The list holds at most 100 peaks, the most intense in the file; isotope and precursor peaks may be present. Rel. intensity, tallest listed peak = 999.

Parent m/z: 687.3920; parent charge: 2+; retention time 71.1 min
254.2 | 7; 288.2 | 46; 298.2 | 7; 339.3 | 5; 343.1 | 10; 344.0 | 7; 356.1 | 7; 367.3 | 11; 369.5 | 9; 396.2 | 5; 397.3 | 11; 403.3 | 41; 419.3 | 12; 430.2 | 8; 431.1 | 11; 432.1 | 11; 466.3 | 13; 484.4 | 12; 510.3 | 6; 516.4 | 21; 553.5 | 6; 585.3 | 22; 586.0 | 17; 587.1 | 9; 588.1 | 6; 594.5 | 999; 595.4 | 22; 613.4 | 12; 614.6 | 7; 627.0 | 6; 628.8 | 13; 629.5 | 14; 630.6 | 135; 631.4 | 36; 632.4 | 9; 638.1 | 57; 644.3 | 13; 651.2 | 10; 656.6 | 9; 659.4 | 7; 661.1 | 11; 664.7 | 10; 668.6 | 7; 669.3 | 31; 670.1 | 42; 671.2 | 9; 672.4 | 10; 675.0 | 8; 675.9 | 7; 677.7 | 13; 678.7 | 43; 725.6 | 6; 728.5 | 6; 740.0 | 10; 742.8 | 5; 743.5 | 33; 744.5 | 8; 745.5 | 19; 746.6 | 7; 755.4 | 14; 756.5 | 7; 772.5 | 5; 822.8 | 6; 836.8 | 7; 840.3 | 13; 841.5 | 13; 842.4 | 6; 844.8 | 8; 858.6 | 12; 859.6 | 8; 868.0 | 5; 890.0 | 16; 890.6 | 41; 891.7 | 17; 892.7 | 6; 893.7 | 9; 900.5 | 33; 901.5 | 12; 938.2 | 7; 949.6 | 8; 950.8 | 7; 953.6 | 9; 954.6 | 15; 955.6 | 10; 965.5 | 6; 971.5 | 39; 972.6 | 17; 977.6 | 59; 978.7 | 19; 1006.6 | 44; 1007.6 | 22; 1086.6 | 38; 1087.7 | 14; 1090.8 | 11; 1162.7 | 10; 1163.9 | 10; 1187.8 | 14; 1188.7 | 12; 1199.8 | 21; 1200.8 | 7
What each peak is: 288.2 (y2) | 403.3 (y3) | 516.4 (y4) | 594.5 (y10^2+) | 631.4 (b6) | 632.4 (b6 iso1) | 638.1 (y11^2+) | 743.5 (y6) | 744.5 (y6 iso1) | 890.6 (y7) | 891.7 (y7 iso1) | 971.5 (b9) | 972.6 (b9 iso1) | 977.6 (y8) | 978.7 (y8 iso1) | 1086.6 (b10) | 1087.7 (b10 iso1) | 1199.8 (b11) | 1200.8 (b11 iso1)
Best match: VSPLSFNLIDIR (confidence 99%)
Molecular formula: C63H104N16O18
Calculated monoisotopic mass: 1372.7715 Da
Explained intensity: 59%
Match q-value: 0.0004
Neutral mass: 1372.769 Da
Order taken from the database: P3-L4, N7-L8

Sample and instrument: Sample conditions: run type: fraction series; organism: Methanosaeta and Candidatus Velamenicoccus archaeovorus (enrichment culture); material: cells; medium: methanogenic medium with limonene as carbon source; fraction: gel slice 01. Digestion of the proteins employed trypsin. The spectra come from LTQ Orbitrap Velos, and fragmentation was by CID. Low-resolution MS/MS; allow 0.5 m/z on fragment masses.